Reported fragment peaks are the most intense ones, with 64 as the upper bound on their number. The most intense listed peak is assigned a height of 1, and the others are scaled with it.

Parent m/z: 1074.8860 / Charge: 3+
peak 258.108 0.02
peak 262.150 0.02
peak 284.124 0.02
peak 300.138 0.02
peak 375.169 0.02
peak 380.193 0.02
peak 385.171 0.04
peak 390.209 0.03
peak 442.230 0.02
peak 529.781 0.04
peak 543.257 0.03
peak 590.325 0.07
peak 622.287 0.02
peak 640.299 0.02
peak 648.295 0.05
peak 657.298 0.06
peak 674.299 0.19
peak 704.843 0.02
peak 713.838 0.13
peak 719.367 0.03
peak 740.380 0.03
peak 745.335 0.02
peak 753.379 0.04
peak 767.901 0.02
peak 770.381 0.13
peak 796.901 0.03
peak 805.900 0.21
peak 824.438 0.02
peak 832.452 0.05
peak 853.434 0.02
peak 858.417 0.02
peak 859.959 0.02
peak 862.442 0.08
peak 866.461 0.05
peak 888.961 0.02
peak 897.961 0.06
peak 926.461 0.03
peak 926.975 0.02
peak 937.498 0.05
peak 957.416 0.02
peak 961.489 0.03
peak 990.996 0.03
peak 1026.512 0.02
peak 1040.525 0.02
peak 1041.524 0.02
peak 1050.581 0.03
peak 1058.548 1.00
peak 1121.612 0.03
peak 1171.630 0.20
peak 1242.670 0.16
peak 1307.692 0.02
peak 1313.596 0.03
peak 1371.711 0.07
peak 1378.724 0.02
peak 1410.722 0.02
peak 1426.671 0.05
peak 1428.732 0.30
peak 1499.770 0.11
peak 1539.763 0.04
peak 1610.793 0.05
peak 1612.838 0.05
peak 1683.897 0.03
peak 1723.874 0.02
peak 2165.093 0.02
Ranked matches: {"KDMPAMPADTPSALLALAGEALPELESLQSR": "99%"}
Intensity explained: 86%
Bond coverage: 20 of 30
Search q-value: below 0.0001
Species: Paracoccus denitrificans
Neutral mass: 3221.636 Da
Stretches of unproven order: K1-M3, P4-A5, P7-D9, T10-A13, S27-L28, S30-R31
Peak assignments:
peak 258.108 0.02 AGE internal
peak 262.150 0.02 y2
peak 284.124 0.02 PAD internal
peak 300.138 0.02 MPA internal
peak 375.169 0.02 b3
peak 380.193 0.02 n/a
peak 385.171 0.04 PADT internal
peak 390.209 0.03 y3
peak 442.230 0.02 n/a
peak 529.781 0.04 y9^2+
peak 543.257 0.03 b5
peak 590.325 0.07 y5
peak 622.287 0.02 n/a
peak 640.299 0.02 n/a
peak 648.295 0.05 b13-H2O^2+
peak 657.298 0.06 b13^2+
peak 674.299 0.19 b6
peak 704.843 0.02 n/a
peak 713.838 0.13 b14^2+
peak 719.367 0.03 y6
peak 740.380 0.03 n/a
peak 745.335 0.02 n/a
peak 753.379 0.04 n/a
peak 767.901 0.02 n/a
peak 770.381 0.13 b15^2+
peak 796.901 0.03 b16-H2O^2+
peak 805.900 0.21 b16^2+
peak 824.438 0.02 n/a
peak 832.452 0.05 y7
peak 853.434 0.02 b17-H2O^2+
peak 858.417 0.02 n/a
peak 859.959 0.02 n/a
peak 862.442 0.08 b17^2+
peak 866.461 0.05 n/a
peak 888.961 0.02 b18-H2O^2+
peak 897.961 0.06 b18^2+
peak 926.461 0.03 n/a
peak 926.975 0.02 n/a
peak 937.498 0.05 n/a
peak 957.416 0.02 b9
peak 961.489 0.03 y8
peak 990.996 0.03 b20^2+
peak 1026.512 0.02 b21^2+
peak 1040.525 0.02 n/a
peak 1041.524 0.02 y9-NH3
peak 1050.581 0.03 n/a
peak 1058.548 1.00 y9
peak 1121.612 0.03 n/a
peak 1171.630 0.20 y10
peak 1242.670 0.16 y11
peak 1307.692 0.02 n/a
peak 1313.596 0.03 b13
peak 1371.711 0.07 y12
peak 1378.724 0.02 n/a
peak 1410.722 0.02 y13-H2O
peak 1426.671 0.05 b14
peak 1428.732 0.30 y13
peak 1499.770 0.11 y14
peak 1539.763 0.04 b15
peak 1610.793 0.05 b16
peak 1612.838 0.05 n/a
peak 1683.897 0.03 y16
peak 1723.874 0.02 b17
peak 2165.093 0.02 b22

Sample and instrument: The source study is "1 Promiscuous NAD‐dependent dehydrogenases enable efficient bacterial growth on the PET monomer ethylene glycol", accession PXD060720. Species sampled: Paracoccus denitrificans SD1. The sample: material: cells. The proteins were cleaved with trypsin. Recorded with HCD fragmentation (instrument: Orbitrap Exploris 480).